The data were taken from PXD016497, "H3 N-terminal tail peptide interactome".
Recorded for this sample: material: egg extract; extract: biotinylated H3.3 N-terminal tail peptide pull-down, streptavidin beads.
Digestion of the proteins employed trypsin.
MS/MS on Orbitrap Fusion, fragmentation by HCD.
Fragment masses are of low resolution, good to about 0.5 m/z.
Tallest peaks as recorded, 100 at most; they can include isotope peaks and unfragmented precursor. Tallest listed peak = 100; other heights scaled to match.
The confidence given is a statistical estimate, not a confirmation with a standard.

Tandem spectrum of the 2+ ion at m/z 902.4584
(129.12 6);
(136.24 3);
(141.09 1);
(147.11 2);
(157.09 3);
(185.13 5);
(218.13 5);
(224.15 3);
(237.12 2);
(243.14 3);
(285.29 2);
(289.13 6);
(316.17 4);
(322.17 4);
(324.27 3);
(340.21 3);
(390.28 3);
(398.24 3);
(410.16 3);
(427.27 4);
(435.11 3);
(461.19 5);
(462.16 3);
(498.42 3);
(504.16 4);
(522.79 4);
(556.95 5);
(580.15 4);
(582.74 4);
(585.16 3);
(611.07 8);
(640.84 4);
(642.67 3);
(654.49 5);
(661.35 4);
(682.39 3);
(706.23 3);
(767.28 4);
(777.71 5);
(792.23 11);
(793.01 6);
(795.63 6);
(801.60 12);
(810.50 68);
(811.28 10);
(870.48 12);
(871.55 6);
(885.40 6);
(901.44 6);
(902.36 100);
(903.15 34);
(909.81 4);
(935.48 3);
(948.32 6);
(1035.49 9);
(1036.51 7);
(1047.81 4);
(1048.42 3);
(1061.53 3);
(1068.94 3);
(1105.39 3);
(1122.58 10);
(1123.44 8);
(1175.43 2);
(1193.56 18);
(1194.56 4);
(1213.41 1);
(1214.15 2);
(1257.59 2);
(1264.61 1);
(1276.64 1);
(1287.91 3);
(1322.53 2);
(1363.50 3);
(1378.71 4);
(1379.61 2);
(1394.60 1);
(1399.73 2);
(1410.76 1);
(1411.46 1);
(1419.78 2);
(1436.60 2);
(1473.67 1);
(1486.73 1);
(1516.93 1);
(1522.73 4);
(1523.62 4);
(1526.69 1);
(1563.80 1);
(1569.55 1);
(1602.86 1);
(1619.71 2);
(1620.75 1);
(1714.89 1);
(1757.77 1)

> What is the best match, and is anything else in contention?
  ALPSGGQASSTDTAVATAAK | 99%

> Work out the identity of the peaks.
129.12 = y1-H2O, 147.11 = y1, 157.09 = a2, 185.13 = b2, 218.13 = y2, 289.13 = y3, 390.28 = y4, 398.24 = a5, 461.19 = y5, 661.35 = y14²⁺, 682.39 = b8, 801.60 = y18-H2O²⁺, 810.50 = y18²⁺, 948.32 = y10, 1035.49 = y11, 1122.58 = y12, 1123.44 = y12 isotope, 1193.56 = y13, 1194.56 = y13 isotope, 1378.71 = y15, 1379.61 = y15 isotope, 1522.73 = y17, 1523.62 = y17 isotope, 1619.71 = y18, 1620.75 = y18 isotope, 1714.89 = y19-H2O

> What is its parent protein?
NADH dehydrogenase [ubiquinone] 1 alpha subcomplex subunit 7 (ndufa7.S, A0A974DUC0), residues 95 to 114.

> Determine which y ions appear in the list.
y1, y2, y3, y4, y5, y10, y11, y12, y13, y14, y15, y17 and y18.

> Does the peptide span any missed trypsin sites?
No site was missed.

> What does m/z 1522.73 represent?
m/z 1522.73 is assigned as y17, that is, the last 17 residues (SGGQASSTDTAVATAAK), charge 1+.